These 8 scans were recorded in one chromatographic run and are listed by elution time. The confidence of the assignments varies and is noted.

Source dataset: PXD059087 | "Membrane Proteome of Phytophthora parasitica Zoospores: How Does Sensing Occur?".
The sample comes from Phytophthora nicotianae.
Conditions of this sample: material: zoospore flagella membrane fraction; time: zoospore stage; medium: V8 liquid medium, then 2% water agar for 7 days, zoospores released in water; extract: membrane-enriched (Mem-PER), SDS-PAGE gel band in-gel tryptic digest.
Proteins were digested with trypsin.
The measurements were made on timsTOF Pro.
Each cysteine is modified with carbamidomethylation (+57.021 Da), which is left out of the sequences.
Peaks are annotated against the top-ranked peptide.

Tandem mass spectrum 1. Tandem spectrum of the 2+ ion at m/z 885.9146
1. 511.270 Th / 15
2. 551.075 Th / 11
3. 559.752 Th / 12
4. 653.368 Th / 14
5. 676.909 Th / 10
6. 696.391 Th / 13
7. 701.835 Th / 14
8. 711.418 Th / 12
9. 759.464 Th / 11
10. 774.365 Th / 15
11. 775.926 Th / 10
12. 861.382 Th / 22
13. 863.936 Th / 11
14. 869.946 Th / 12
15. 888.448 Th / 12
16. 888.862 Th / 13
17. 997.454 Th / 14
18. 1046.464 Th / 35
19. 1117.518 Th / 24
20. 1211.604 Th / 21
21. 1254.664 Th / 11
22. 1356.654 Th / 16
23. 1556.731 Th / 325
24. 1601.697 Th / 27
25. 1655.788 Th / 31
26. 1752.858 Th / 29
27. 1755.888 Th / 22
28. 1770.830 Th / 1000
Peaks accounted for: 774.365: y6; 861.382: y7; 1046.464: y9; 1117.518: y10; 701.835: y12(2+); 1556.731: y14; 1655.788: y15; 997.454: b10; 1770.830: parent; 511.270: int PGWVA
Leading candidate: N[+0.9840]VPGWVAGQSPYHSDR
Certainty: 75%
Runners-up: NVPGWVAGQSPYHSDR with an M+1 precursor, 5%
A deamidated peptide is hard to tell from a heavier isotope of the unmodified one.

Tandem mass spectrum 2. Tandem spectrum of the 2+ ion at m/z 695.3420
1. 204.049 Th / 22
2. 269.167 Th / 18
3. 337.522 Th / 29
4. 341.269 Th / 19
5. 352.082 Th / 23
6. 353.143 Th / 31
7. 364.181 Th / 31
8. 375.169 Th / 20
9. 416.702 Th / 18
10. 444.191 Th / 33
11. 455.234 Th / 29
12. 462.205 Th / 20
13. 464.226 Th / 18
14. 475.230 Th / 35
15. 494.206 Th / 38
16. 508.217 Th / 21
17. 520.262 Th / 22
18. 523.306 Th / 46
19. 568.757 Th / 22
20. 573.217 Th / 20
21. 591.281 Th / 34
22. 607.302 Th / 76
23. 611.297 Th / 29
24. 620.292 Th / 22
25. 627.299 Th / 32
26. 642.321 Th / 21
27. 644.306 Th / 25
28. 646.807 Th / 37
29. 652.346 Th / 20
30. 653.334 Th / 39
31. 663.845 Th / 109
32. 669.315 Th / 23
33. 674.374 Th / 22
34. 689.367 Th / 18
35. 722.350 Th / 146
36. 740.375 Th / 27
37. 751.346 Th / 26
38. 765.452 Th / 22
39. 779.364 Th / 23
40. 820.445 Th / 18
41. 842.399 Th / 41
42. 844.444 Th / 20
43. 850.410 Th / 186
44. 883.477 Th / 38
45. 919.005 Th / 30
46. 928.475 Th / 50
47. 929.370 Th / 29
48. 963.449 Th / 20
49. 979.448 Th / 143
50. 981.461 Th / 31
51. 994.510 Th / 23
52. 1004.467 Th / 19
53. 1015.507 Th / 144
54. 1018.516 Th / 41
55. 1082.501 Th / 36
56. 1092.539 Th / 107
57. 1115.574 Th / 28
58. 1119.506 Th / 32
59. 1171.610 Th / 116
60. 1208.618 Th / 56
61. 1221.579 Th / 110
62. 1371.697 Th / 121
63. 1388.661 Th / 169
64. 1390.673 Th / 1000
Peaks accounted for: 928.475: y7; 1015.507: y8; 375.169: b4; 462.205: b5; 444.191: b5-H2O
Leading candidate: M[+15.9949]AGVSYLQ[+0.9840]YVNK
Certainty: 30%
Runners-up: M[+15.9949]AGVSYLQYVN[+0.9840]K, 30%
Same sequence; the site is what is uncertain.

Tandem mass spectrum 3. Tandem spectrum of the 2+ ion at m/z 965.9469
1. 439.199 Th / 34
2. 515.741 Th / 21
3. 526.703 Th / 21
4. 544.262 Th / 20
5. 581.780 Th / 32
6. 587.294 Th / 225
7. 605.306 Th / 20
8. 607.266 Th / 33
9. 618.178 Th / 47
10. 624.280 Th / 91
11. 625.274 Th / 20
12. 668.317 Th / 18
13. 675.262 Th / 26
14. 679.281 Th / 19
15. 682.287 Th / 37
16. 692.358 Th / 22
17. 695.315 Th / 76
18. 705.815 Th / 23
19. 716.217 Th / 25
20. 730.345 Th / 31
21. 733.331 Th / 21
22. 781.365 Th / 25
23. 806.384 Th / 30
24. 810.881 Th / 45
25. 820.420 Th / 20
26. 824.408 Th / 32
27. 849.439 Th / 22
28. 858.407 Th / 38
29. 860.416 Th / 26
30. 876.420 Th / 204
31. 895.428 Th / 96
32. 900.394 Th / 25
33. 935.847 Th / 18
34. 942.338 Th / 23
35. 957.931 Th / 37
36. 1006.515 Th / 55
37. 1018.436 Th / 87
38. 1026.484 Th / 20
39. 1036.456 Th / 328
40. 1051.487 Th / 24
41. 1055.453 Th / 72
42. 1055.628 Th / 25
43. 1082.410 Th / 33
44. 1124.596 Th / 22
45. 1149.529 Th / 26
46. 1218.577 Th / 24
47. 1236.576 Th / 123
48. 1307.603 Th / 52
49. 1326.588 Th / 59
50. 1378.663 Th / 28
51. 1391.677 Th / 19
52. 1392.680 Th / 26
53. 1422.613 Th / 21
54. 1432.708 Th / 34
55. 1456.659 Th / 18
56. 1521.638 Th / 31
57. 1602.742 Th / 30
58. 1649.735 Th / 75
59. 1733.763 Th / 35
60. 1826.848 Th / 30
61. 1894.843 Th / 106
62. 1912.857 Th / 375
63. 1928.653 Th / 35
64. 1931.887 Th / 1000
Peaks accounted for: 605.306: y4; 876.420: y7; 1036.456: y8; 1149.529: y9; 1236.576: y10; 1307.603: y11; 1378.663: y12; 810.881: y14(2+); 439.199: b3; 624.280: b5; 695.315: b6; 895.428: b8; 1055.453: b9; 1326.588: b12; 587.294: y4-H2O; 858.407: y7-H2O; 1018.436: y8-H2O; 1218.577: y10-H2O; 1602.742: y14-H2O
Leading candidate: YFQNAASICPSSW[+15.9949]VER
Certainty: 70%

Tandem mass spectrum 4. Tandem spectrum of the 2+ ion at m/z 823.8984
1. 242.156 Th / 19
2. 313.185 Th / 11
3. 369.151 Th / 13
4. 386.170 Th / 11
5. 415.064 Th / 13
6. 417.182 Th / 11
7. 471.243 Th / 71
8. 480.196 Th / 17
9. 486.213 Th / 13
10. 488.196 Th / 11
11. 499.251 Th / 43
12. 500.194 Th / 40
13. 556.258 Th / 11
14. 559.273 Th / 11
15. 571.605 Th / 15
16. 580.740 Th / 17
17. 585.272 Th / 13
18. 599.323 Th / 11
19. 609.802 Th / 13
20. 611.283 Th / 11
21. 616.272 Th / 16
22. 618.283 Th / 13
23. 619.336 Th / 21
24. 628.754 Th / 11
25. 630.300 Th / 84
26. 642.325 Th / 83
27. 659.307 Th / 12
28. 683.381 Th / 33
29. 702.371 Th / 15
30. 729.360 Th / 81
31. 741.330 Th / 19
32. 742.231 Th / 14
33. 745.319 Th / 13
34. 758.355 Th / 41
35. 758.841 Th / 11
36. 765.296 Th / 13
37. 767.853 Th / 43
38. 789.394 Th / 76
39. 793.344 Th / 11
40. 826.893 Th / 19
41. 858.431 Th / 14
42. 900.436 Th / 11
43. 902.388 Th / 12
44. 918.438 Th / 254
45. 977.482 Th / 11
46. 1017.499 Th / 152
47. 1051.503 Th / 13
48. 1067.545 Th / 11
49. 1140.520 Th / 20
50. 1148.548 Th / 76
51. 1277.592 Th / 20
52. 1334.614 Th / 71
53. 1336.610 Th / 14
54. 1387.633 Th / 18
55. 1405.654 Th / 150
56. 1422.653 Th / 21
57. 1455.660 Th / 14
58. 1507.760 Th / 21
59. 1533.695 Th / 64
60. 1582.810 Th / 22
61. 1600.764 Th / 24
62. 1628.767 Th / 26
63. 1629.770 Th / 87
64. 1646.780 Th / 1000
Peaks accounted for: 642.325: y6; 789.394: y7; 918.438: y8; 1017.499: y9; 1148.548: y10; 1277.592: y11; 1334.614: y12; 1405.654: y13; 1533.695: y14; 242.156: b2; 313.185: b3; 499.251: b5; 630.300: b6; 729.360: b7; 900.436: y8-H2O; 659.307: y12-NH3(2+); 1387.633: y13-H2O; 758.355: y14-H2O(2+); 758.841: y14-NH3(2+); 386.170: int QAGE; 417.182: int GEMV
Leading candidate: IQAGEMVEFN[-17.0265]NGNIK
Certainty: 25%
Runners-up: IQAGEMVEFNN[-17.0265]GNIK, 25%; IQAGEMVEFNNGN[-17.0265]IK, 25%
Same sequence; the site is what is uncertain.

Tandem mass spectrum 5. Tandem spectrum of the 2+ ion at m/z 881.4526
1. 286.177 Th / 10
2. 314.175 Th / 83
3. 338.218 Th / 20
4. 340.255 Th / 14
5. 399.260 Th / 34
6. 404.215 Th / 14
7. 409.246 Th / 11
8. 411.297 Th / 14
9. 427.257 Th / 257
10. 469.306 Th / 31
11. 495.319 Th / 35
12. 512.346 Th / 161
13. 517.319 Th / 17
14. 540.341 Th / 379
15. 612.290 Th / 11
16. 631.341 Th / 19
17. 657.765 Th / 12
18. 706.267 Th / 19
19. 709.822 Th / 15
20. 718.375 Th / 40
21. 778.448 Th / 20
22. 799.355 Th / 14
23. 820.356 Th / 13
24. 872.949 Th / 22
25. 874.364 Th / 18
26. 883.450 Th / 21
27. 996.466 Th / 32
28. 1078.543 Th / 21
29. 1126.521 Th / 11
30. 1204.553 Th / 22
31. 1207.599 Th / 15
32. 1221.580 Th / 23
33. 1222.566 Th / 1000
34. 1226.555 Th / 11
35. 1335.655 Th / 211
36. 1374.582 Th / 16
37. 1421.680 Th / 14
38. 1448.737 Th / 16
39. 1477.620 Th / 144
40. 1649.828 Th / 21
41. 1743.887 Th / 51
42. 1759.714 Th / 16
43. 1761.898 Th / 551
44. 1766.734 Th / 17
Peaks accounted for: 404.215: y3; 631.341: y5; 718.375: y6; 996.466: y8; 1222.566: y10; 1335.655: y11; 1448.737: y12; 314.175: b3; 427.257: b4; 540.341: b5; 1204.553: y10-H2O; 409.246: b4-H2O; 286.177: a3; 399.260: a4; 512.346: a5; 872.949: parent-NH3(2+); 1761.898: parent; 706.267: int PEDYSN
Leading candidate: LAELLPEDYSNLQQ[+0.9840]K
Certainty: 50%
Runners-up: LAELLPEDYSNLQ[+0.9840]QK, 45%
Same sequence; the site is what is uncertain.

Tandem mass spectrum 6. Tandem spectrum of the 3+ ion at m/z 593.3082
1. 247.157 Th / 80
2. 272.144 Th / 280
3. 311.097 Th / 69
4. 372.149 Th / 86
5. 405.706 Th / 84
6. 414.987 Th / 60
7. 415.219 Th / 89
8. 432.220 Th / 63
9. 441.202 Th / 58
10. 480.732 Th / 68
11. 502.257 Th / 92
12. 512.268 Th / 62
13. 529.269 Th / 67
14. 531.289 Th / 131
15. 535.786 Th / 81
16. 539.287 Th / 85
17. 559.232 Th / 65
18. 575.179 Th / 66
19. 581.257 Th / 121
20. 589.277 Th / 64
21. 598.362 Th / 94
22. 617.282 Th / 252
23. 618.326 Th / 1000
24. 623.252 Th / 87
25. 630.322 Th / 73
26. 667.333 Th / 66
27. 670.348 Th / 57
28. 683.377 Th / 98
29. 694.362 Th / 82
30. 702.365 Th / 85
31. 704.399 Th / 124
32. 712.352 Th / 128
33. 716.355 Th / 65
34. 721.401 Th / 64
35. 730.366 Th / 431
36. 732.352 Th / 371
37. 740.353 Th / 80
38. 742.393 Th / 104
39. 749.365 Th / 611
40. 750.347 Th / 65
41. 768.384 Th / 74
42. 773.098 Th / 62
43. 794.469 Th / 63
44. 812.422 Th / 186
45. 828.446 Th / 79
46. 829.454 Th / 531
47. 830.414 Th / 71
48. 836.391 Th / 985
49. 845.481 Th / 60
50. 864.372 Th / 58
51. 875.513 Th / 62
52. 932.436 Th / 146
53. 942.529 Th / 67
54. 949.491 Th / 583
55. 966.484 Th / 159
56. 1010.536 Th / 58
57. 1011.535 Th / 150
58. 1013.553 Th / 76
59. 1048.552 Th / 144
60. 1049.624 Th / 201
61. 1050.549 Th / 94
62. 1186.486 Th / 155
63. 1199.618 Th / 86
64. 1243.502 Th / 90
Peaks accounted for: 531.289: y5; 618.326: y6; 749.365: y7; 836.391: y8; 949.491: y9; 1048.552: y10; 617.282: b6; 730.366: b7; 942.529: b9; 732.352: y7-NH3; 716.355: y14-NH3(2+); 441.202: b4-H2O; 712.352: b7-H2O; 812.422: b8-NH3; 1011.535: b10-H2O
Leading candidate: SLQ[+0.9840]ETGIVLSMSDGIAR
Certainty: 85%

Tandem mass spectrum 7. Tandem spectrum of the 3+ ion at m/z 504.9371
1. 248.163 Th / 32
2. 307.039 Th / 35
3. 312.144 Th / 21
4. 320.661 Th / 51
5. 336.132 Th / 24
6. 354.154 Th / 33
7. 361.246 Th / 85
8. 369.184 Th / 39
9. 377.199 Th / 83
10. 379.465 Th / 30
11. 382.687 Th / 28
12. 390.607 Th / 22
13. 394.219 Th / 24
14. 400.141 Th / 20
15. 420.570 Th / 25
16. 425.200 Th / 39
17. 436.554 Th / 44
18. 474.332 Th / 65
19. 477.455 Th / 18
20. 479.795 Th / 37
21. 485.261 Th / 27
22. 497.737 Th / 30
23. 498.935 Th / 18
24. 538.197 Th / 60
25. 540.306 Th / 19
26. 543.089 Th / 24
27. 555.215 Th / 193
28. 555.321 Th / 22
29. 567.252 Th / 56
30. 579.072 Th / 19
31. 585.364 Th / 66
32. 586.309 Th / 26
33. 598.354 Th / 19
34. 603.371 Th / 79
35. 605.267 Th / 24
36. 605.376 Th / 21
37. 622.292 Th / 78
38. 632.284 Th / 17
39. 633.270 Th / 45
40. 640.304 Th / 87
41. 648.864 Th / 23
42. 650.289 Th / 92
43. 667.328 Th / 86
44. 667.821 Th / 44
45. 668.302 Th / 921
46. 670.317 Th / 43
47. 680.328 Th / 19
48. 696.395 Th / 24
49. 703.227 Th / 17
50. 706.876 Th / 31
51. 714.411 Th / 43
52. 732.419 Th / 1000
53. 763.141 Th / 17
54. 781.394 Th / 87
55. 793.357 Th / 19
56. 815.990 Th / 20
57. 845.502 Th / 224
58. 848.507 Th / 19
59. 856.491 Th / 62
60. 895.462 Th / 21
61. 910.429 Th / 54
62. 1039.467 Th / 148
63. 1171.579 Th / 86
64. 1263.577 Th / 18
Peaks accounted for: 248.163: y2; 361.246: y3; 474.332: y4; 603.371: y5; 732.419: y6; 845.502: y7; 479.795: y8(2+); 648.864: y11(2+); 555.215: b5; 668.302: b6; 781.394: b7; 910.429: b8; 1039.467: b9; 585.364: y5-H2O; 714.411: y6-H2O; 336.132: b3-H2O; 538.197: b5-NH3; 650.289: b6-H2O; 382.687: b7-NH3(2+); 640.304: a6; 498.935: parent-H2O(3+); 485.261: int ILEE
Leading candidate: TN[+0.9840]HSNILEEILTK
Certainty: 90%

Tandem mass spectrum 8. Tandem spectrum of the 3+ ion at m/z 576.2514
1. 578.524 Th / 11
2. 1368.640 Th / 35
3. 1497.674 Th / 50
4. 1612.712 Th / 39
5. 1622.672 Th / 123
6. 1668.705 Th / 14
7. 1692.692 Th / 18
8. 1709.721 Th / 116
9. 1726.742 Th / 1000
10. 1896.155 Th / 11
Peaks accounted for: 1368.640: y11; 1497.674: y12; 1612.712: y13; 1726.742: parent
Leading candidate: NDEYEAYAGLQLFR and a calcium ion in place of two protons (+37.947 Da), position not fixed by the fragments
Certainty: 35%